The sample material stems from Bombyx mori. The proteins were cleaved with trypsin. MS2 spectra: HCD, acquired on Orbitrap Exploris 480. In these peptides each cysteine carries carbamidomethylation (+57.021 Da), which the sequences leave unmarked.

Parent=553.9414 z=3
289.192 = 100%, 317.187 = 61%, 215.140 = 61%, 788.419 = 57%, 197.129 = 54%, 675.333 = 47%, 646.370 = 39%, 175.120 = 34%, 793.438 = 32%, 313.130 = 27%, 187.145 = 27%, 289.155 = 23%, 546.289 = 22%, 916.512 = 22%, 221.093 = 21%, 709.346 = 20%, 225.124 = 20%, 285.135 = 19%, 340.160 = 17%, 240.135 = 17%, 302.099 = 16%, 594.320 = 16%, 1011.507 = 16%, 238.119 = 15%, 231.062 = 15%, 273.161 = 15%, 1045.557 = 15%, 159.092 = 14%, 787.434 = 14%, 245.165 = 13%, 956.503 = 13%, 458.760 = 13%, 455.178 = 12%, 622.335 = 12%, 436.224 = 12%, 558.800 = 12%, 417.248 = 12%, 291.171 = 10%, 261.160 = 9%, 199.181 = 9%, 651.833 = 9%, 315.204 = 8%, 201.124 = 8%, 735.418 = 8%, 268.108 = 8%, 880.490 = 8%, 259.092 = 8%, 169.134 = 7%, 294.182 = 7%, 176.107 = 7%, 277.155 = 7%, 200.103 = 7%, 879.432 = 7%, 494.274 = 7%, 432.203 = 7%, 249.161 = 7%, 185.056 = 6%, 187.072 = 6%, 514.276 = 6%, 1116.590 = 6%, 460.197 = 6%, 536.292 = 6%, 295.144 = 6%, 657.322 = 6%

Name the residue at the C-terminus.
Arginine (R).

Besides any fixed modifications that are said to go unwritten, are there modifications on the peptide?
No, none to report.

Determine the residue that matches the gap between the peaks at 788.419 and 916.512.
The difference is 128.093, which corresponds to lysine (K), residue mass 128.095.

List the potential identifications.
- ELDDAAEKIEELER (0.99)

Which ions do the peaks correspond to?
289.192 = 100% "?", 317.187 = 61% "?", 215.140 = 61% "a2+", 788.419 = 57% "y6+", 197.129 = 54% "?", 675.333 = 47% "y5+", 646.370 = 39% "?", 175.120 = 34% "y1+", 793.438 = 32% "?", 313.130 = 27% "?", 187.145 = 27% "?", 289.155 = 23% "?", 546.289 = 22% "y4+", 916.512 = 22% "y7+", 221.093 = 21% "?", 709.346 = 20% "y12++", 225.124 = 20% "b2-H2O+", 285.135 = 19% "?", 340.160 = 17% "?", 240.135 = 17% "?", 302.099 = 16% "int. DDA", 594.320 = 16% "y10++", 1011.507 = 16% "?", 238.119 = 15% "?", 231.062 = 15% "?", 273.161 = 15% "?", 1045.557 = 15% "y8+", 159.092 = 14% "?", 787.434 = 14% "?", 245.165 = 13% "?", 956.503 = 13% "?", 458.760 = 13% "y7++", 455.178 = 12% "b4-H2O+", 622.335 = 12% "?", 436.224 = 12% "?", 558.800 = 12% "y9++", 417.248 = 12% "y3+", 291.171 = 10% "?", 261.160 = 9% "?", 199.181 = 9% "?", 651.833 = 9% "y11++", 315.204 = 8% "?", 201.124 = 8% "?", 735.418 = 8% "?", 268.108 = 8% "?", 880.490 = 8% "?", 259.092 = 8% "?", 169.134 = 7% "?", 294.182 = 7% "?", 176.107 = 7% "?", 277.155 = 7% "?", 200.103 = 7% "?", 879.432 = 7% "?", 494.274 = 7% "?", 432.203 = 7% "?", 249.161 = 7% "?", 185.056 = 6% "?", 187.072 = 6% "?", 514.276 = 6% "y8-H2O++", 1116.590 = 6% "y9+", 460.197 = 6% "?", 536.292 = 6% "?", 295.144 = 6% "?", 657.322 = 6% "y5-H2O+"